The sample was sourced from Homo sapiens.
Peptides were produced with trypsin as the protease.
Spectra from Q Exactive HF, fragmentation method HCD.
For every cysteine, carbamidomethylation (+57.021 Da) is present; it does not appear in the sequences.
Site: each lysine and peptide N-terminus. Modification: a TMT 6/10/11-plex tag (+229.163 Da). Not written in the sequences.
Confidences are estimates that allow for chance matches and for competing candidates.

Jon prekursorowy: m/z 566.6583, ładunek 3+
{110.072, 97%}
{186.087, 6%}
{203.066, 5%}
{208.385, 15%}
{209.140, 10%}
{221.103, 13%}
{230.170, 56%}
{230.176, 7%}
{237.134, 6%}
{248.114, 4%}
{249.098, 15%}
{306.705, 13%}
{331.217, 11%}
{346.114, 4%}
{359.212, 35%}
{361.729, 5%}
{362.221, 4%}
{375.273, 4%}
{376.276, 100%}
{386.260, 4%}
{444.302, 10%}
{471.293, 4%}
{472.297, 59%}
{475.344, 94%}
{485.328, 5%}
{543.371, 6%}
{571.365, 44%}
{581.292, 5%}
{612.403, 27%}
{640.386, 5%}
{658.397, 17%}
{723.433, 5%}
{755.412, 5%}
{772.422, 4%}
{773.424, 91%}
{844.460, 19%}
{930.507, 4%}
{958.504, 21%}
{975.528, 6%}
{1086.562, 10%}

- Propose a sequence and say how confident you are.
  {"ELVSDANQHVK": 0.99}

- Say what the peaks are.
  imm(H): 110.072
internal-AN: 186.087
internal-SD: 203.066
internal-HV-CO: 209.140
whole tag: 230.170
internal-HV: 237.134
y3^2+: 306.705
a1: 331.217
b1: 359.212
y4-NH3^2+: 362.221
y1: 376.276
a2: 444.302
b2: 472.297
y2: 475.344
a3: 543.371
b3: 571.365
y3: 612.403
b4-H2O: 640.386
b4: 658.397
y4-NH3: 723.433
b5-H2O: 755.412
b5: 773.424
b6: 844.460
a7: 930.507
b7: 958.504
b8: 1086.562

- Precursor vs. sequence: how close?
  Taking 566.6577 as the calculated m/z, the error equals +1.0 ppm.

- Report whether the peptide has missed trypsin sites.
  None were missed.

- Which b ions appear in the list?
  b1, b2, b3, b4, b5, b6, b7 and b8.